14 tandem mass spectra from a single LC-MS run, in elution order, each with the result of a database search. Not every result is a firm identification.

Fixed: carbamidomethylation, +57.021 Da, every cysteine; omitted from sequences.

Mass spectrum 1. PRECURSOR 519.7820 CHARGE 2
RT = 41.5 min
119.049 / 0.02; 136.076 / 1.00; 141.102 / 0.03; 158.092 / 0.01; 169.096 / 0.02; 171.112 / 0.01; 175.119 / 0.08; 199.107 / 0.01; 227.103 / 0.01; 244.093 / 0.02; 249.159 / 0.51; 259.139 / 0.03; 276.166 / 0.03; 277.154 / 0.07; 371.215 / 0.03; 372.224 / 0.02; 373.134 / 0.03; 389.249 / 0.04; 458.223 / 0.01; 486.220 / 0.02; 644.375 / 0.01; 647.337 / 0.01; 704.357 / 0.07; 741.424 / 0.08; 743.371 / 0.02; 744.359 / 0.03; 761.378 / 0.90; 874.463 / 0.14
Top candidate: APEPGVELAR [high, 90%]
PTMs: none; Protein's organism: Cupriavidus metallidurans
Marked peaks:
741.42	y7
175.12	y1
371.22	y7^2
141.10	a2
169.10	b2
158.09	y1-NH3
644.38	y6
Probable second peptide in the scan: YLGGEELTR, 2+, precursor 519.27. Ions: y2 276.17, b2 277.15, y3 389.25, y5 647.34, y6 704.36, y7 761.38, y8 874.46

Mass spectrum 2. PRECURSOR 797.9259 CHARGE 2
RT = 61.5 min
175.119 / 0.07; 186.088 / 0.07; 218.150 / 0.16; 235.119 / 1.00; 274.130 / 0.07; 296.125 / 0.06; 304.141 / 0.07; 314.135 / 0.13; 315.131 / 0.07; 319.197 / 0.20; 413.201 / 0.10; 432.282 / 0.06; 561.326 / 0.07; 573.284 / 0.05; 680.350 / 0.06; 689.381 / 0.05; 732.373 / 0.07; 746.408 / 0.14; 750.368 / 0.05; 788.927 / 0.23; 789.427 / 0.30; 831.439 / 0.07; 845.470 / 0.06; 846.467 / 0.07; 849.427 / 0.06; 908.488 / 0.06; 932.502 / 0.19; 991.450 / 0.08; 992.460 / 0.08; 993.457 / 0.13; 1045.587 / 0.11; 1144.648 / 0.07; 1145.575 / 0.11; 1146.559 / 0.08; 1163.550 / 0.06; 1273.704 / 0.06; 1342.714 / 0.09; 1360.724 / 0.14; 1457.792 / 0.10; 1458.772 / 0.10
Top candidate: HPSEVLSVGQEITAK [very high, 99%]
PTMs: none; Protein's organism: Cupriavidus metallidurans
Marked peaks:
235.12	b2
789.43	precursor-NH3^2
788.93	precursor-H2O^2
319.20	y3
932.50	y9
218.15	y2
746.41	y7
1360.72	y13
314.14	internal PSE
1145.58	b11-H2O
1045.59	y10
413.20	internal PSEV
1457.79	y14
1342.71	y13-H2O
1146.56	b11-NH3
732.37	b7-H2O
315.13	internal GQE
831.44	b8-H2O
186.09	internal GQ
304.14	b3-H2O
561.33	y5
1144.65	y11
1273.70	y12
296.13	internal PSE-H2O
432.28	y4
1163.55	b11
845.47	y8
680.35	b13-H2O^2
689.38	y6
573.28	b11-H2O^2
750.37	b7

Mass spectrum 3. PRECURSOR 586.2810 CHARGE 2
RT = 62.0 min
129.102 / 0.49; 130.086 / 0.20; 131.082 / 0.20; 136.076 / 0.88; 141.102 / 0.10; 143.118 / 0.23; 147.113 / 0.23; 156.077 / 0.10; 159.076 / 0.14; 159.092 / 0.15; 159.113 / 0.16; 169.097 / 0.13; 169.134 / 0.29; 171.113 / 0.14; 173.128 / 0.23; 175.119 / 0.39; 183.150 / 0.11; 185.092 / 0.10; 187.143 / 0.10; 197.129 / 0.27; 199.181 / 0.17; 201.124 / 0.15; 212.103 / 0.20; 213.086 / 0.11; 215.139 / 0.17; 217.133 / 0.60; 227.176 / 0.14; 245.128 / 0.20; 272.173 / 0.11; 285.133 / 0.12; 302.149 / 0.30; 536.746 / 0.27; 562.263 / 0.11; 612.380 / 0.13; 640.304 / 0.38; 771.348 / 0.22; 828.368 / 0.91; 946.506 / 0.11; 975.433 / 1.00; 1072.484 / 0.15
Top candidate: VPFGMGTYGSR [very high, 99%]
PTMs: none; Protein's organism: Cupriavidus metallidurans
Marked peaks:
975.43	y9
828.37	y8
136.08	Y immonium
175.12	y1
640.30	y6
302.15	y3-NH3
169.13	a2
536.75	y10^2
197.13	b2
771.35	y7
131.08	internal GT-CO
245.13	y2-NH3
1072.48	y10
159.08	internal GT

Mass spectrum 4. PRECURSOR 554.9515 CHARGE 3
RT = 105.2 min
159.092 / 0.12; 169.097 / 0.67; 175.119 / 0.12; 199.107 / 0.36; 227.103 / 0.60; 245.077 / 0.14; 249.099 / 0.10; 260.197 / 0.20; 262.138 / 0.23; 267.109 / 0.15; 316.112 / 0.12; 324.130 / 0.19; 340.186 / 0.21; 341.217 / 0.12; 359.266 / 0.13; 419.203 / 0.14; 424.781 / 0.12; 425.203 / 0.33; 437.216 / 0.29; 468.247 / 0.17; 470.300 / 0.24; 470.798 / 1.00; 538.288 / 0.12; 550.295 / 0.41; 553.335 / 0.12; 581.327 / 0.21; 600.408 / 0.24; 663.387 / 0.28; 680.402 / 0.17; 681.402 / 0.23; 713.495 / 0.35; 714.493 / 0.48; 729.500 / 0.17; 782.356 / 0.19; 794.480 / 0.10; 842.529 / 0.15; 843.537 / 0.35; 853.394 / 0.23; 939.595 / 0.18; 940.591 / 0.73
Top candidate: EHGLIIFADEIYDK [very high, 99%]
PTMs: none; Protein's organism: Cupriavidus metallidurans
Marked peaks:
550.30	b5
425.20	y3
437.22	b4
663.39	b6
853.39	y7
262.14	y2
782.36	y6
324.13	b3
267.11	b2
419.20	b4-H2O
538.29	y4
316.11	internal ADE
249.10	b2-H2O

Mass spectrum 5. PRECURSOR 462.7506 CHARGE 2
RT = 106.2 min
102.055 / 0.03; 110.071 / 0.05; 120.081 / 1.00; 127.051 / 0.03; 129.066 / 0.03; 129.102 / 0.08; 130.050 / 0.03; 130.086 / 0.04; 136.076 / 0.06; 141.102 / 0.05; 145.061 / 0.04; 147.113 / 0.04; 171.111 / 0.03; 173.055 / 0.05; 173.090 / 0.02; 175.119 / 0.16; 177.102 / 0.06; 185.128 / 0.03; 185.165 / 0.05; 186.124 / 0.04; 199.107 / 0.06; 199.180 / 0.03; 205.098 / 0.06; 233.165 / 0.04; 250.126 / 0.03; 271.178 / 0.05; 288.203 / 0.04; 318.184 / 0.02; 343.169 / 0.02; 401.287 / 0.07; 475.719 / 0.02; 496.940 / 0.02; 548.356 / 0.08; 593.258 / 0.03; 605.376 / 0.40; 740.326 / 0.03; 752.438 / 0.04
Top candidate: DGFGFLIR [very high, 99%]
PTMs: none; Protein's organism: Cupriavidus metallidurans
Marked peaks:
120.08	F immonium
605.38	y5
175.12	y1
548.36	y4
401.29	y3
177.10	internal GF-CO
205.10	internal GF
271.18	y2-NH3
173.06	b2
288.20	y2
752.44	y6
145.06	a2

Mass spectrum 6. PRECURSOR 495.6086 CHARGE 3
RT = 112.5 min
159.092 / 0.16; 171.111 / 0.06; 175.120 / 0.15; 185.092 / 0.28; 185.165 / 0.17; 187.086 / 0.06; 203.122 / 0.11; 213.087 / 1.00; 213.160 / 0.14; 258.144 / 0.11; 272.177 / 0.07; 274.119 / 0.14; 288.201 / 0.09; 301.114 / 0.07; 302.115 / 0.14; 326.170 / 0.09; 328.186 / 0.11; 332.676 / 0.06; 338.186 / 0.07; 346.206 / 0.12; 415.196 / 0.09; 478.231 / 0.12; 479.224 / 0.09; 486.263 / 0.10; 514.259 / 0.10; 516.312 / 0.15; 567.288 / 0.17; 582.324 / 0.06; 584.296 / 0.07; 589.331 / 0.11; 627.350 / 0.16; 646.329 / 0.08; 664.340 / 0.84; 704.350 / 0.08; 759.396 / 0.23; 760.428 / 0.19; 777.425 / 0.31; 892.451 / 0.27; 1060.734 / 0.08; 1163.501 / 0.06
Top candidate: VLDWLVDQGLAQK [very high, 99%]
PTMs: none; Protein's organism: Cupriavidus metallidurans
Marked peaks:
759.40	y7
185.17	a2
627.35	b5
159.09	W immonium
516.31	y5
213.16	b2
346.21	y3
258.14	y2-NH3
328.19	b3
514.26	b4
415.20	internal LDW
301.11	internal DQG

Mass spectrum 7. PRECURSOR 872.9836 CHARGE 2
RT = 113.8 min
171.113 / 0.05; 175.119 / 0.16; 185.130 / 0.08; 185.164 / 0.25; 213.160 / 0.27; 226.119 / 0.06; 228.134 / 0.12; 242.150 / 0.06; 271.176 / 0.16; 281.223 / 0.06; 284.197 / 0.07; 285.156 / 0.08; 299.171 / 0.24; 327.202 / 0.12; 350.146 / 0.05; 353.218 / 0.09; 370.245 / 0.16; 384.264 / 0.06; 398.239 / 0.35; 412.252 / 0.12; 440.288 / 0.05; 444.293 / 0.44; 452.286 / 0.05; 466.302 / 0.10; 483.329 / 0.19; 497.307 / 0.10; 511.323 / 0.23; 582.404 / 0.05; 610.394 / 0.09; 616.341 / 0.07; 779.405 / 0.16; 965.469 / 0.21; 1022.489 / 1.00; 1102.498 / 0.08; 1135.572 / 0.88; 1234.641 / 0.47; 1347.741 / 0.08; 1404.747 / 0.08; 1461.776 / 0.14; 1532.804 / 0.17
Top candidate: VLAGGLVIGGEYGDGVLR [very high, 99%]
PTMs: none; Protein's organism: Cupriavidus metallidurans
Marked peaks:
1022.49	y10
1135.57	y11
1234.64	y12
444.29	y4
398.24	b5
213.16	b2
185.16	a2
299.17	internal LAGG
511.32	b6
965.47	y9
483.33	a6
1532.80	y16
370.25	y3-NH3
271.18	y2-NH3
175.12	y1
779.41	y7
1461.78	y15
327.20	internal GGLV
228.13	internal GGL
610.39	b7
1404.75	y14
185.13	internal LA
284.20	b3
616.34	y6
242.15	internal LAG
171.11	internal GL

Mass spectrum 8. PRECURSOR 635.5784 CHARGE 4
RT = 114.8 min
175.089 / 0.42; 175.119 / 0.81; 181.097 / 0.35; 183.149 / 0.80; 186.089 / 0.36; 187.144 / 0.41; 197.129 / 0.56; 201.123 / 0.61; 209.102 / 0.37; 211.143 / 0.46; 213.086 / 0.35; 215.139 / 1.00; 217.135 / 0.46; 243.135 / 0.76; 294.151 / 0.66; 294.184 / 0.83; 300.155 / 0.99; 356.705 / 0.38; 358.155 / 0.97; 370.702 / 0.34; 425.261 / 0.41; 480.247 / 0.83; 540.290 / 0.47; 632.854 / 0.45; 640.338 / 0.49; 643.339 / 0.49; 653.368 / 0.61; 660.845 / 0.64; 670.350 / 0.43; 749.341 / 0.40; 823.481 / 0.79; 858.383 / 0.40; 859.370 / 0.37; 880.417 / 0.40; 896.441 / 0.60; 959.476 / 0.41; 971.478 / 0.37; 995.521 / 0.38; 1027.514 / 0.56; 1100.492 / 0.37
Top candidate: VGHIGLYRDPETLEPIEYYFK [high, 90%]
PTMs: none; Protein's organism: Cupriavidus metallidurans
Marked peaks:
294.18	y2
480.25	y7^2
294.15	b3
660.85	b12-H2O^2
959.48	y7
749.34	y5
370.70	b7^2

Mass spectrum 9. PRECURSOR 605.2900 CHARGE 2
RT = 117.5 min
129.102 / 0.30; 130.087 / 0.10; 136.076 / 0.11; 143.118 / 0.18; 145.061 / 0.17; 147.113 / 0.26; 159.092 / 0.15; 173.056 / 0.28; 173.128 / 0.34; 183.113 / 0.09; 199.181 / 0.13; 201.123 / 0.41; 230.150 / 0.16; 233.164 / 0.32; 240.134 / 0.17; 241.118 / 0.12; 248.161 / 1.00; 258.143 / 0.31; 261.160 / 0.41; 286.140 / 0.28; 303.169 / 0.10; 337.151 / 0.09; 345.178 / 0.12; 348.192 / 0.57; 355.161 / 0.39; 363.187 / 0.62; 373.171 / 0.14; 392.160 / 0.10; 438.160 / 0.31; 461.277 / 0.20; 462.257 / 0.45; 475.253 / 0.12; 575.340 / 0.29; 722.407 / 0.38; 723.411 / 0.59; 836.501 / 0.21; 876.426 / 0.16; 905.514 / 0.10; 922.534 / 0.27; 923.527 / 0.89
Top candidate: WFGLDGDLMR [low, 60%]; else something else [low, 40%]
Marked peaks:
363.19	a3
876.43	y8
159.09	W immonium
373.17	b3-H2O
Probable second peptide in the scan: DGISLFLVDTK, 2+, precursor 604.33. Ions: y1 147.11, b2 173.06, y2 248.16, b3 286.14, y4 462.26, y5 575.34, y6 722.41

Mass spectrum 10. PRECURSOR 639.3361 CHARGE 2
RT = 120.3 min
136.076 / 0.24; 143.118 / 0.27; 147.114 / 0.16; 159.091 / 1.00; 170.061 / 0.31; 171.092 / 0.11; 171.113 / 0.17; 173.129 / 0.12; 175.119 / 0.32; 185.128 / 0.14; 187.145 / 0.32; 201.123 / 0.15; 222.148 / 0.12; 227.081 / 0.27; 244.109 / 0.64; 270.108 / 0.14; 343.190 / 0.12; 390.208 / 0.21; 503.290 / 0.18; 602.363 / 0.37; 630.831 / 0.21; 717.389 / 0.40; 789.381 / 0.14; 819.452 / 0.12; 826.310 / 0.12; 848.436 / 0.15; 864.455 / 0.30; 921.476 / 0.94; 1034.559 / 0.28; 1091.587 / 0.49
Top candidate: WGLGFDVLSQR [very high, 99%]
PTMs: none; Protein's organism: Cupriavidus metallidurans
Marked peaks:
159.09	W immonium
921.48	y8
244.11	b2
1091.59	y10
717.39	y6
602.36	y5
175.12	y1
864.46	y7
1034.56	y9
143.12	internal GL-CO
390.21	y3
630.83	precursor-NH3^2
503.29	y4
171.11	internal GL
201.12	internal LS
173.13	internal LS-CO

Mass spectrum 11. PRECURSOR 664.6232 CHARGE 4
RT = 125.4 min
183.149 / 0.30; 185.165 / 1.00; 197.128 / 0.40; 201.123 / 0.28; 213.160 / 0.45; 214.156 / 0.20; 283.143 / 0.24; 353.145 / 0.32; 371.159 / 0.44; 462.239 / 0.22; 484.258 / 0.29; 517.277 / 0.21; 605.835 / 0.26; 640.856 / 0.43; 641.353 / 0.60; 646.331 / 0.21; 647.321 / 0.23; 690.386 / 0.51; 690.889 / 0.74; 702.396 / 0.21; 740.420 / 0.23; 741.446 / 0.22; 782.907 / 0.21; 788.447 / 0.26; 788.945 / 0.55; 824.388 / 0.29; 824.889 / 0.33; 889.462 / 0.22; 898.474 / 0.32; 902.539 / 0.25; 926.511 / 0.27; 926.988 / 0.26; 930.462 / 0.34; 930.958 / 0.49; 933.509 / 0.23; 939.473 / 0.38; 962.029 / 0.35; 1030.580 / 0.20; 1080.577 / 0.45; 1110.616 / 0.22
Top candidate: VALEAIHAAGFPVVAVLTQPDRPAGR [low, 60%]; else something else [low, 40%]
Marked peaks:
690.89	y13^2 13C
641.35	y19^3
690.39	y13^2
1080.58	b11
640.86	y12^2
788.45	y15^2
933.51	b10

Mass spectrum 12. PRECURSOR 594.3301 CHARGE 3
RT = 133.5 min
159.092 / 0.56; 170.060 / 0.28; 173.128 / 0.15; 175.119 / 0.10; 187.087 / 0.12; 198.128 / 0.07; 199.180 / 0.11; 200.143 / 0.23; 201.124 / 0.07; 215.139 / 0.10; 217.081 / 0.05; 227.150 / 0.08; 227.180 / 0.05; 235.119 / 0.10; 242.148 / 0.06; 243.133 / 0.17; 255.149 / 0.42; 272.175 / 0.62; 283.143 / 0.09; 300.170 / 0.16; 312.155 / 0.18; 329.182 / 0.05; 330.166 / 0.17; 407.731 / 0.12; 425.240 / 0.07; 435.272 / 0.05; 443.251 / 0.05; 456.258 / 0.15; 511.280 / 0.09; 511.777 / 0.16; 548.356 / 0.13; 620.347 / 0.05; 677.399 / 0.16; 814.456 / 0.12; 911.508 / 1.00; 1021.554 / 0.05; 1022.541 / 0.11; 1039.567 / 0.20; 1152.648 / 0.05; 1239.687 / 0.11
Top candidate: WLLESIQPHELLFR [very high, 99%]
PTMs: none; Protein's organism: Cupriavidus metallidurans
Marked peaks:
911.51	y7
272.18	a2
159.09	W immonium
1039.57	y8
312.16	internal LES-H2O
243.13	internal LE
330.17	internal LES
300.17	b2
511.78	y8-NH3^2
677.40	y5
456.26	y7^2
173.13	internal SI-CO
548.36	y4
407.73	y6^2
814.46	y6
1022.54	y8-NH3
1239.69	y10
175.12	y1
215.14	internal LE-CO
235.12	internal PH
511.28	y8-H2O^2
201.12	internal SI
242.15	internal IQ
620.35	y10^2
217.08	internal ES
1021.55	y8-H2O
1152.65	y9
435.27	y3
443.25	internal LLES
329.18	internal SIQ

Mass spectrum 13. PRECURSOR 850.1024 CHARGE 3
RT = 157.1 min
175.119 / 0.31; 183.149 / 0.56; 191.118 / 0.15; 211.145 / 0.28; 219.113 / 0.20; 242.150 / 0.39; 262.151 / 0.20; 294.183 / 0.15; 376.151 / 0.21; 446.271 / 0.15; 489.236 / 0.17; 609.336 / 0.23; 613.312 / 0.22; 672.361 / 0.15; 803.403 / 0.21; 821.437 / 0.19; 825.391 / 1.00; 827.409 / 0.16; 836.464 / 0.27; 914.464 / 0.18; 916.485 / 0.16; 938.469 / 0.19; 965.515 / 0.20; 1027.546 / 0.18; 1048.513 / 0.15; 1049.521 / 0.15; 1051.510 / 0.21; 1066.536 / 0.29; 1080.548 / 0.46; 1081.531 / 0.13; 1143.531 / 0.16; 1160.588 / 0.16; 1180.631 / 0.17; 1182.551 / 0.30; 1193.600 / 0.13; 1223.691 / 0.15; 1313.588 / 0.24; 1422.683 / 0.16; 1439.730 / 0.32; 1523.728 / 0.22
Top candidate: GAVGADALMGDGAGILIQIPDQFYR [high, 90%]
PTMs: none; Protein's organism: Cupriavidus metallidurans
Marked peaks:
825.39	y6
242.15	internal AGI
175.12	y1
1066.54	y8
613.31	y4
938.47	y7
1143.53	b14
1049.52	y8-NH3
1048.51	y8-H2O

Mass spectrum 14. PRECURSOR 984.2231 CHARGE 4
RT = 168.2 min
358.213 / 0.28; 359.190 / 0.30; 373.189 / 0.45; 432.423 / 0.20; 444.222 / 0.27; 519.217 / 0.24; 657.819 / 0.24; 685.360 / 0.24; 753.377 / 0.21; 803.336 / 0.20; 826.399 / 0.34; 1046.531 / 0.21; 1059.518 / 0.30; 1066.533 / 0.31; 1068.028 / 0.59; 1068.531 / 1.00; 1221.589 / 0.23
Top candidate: ILMLAGDFAEDYETMVPFQALQMVGHTVHAVCPDK [low, 60%]; else something else [low, 40%]
Marked peaks:
1068.53	y19^2 13C
1068.03	y19^2
373.19	internal LQM
826.40	y7
359.19	y3
1059.52	y19-NH3^2
358.21	b3
444.22	internal PFQA
685.36	internal PFQALQ
519.22	y4

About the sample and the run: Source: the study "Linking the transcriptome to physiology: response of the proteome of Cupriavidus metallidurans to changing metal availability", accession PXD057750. Taxonomy: Cupriavidus metallidurans CH34. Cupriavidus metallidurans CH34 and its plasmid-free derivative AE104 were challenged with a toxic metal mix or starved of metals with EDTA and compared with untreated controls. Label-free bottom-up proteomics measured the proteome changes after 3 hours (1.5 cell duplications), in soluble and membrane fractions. Protease: trypsin. Fragmentation was carried out by HCD, with Orbitrap Exploris 480 as the instrument.